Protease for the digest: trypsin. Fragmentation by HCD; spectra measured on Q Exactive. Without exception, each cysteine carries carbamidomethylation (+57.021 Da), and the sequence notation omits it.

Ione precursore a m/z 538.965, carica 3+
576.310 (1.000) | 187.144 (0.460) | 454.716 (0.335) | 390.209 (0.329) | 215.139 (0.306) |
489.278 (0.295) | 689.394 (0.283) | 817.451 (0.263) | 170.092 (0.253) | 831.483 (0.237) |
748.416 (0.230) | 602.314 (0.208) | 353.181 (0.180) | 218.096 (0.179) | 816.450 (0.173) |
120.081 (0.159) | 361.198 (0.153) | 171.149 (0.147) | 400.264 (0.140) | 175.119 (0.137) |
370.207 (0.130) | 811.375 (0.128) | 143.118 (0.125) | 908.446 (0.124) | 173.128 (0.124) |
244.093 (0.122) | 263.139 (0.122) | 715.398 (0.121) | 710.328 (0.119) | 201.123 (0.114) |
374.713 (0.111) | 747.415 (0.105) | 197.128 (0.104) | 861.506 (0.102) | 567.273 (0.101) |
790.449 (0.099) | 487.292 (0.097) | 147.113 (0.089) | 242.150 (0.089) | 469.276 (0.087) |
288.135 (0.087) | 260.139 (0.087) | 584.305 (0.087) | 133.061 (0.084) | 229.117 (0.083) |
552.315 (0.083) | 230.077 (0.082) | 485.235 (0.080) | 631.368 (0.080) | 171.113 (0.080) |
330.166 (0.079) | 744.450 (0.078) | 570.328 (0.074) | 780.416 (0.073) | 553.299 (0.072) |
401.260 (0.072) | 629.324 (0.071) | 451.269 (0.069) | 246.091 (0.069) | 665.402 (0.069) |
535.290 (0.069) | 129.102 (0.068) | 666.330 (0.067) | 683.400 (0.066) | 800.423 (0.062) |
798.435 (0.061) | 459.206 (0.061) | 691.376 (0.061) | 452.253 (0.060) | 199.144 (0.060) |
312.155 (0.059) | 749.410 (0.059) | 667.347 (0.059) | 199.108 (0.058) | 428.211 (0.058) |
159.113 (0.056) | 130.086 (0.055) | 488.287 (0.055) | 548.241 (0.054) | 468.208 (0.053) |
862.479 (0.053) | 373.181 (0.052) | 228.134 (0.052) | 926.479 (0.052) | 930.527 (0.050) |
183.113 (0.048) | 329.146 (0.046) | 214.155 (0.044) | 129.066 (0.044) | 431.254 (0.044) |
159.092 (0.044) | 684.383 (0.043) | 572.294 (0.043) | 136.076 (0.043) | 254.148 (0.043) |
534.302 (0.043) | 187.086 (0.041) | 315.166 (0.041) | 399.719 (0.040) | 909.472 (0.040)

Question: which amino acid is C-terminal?
Arginine, symbol R.

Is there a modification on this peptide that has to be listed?
Negative.

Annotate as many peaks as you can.
175.119  y1
390.209  y3
489.278  y4
576.310  y5
689.394  y6
817.451  y7
242.150  b2
370.207  b3
469.276  b4
570.328  b5
798.435  b7
373.181  y3-NH3
800.423  y7-NH3
353.181  b3-NH3
451.269  b4-H2O
452.253  b4-NH3
552.315  b5-H2O
553.299  b5-NH3
665.402  b6-H2O
909.472  b8-NH3
214.155  a2
312.155  internal TLD-H2O
315.166  internal VSQ
330.166  internal TLD

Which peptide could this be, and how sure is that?
QLQVTLDQLSVSQR
ID confidence: confident

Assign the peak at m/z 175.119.
The annotation at m/z 175.119 is y1, which stands for the last residue (R), charge 1+.

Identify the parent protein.
Paramyosin (PSYICH_LOCUS13448, A0A9P0GES1), residues 592 to 605.

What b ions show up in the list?
b2, b3, b4, b5 and b7.

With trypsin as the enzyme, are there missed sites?
Missed sites: 0.